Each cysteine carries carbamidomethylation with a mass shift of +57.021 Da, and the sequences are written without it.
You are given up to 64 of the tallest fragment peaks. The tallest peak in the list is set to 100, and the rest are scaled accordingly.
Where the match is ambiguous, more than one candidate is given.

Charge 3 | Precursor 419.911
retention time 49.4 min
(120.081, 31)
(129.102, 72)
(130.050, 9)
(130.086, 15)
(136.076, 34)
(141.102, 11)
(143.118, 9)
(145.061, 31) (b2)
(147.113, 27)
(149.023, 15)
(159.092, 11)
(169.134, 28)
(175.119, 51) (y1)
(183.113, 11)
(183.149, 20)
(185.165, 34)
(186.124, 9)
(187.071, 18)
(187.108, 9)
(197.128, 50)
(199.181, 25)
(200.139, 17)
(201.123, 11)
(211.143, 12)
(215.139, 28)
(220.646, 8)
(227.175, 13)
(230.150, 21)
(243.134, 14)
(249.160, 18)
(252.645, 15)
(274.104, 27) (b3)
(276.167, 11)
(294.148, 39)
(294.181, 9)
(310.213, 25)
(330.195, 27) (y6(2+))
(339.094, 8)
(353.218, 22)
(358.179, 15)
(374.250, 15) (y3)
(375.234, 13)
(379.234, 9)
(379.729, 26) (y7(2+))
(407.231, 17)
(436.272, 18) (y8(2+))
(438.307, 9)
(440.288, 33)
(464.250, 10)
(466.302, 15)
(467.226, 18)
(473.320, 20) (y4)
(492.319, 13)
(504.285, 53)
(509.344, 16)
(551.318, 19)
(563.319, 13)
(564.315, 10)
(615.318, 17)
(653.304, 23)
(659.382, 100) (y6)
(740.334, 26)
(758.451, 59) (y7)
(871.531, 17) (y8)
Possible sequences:
- SGEILVGEVAKR - 99%
PTMs: none | Monoisotopic mass: 1256.7089 Da | Intensity explained: 27% | Residues whose order the peaks leave open: S1-G2, G7-E8, A10-K11

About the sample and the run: Label-free metaproteomics of stool microbes from healthy volunteers and ulcerative colitis patients, run in parallel with 16S rRNA sequencing, to find proteins differing between the groups. A subset of samples was also enriched with a biotinylated fluorophosphonate probe to profile active serine hydrolases. Conditions of this sample: organism: human gut microbiota; material: fecal microbes (stool). The protein sample was treated with trypsin for digestion. Spectra were recorded on Orbitrap Fusion using HCD fragmentation.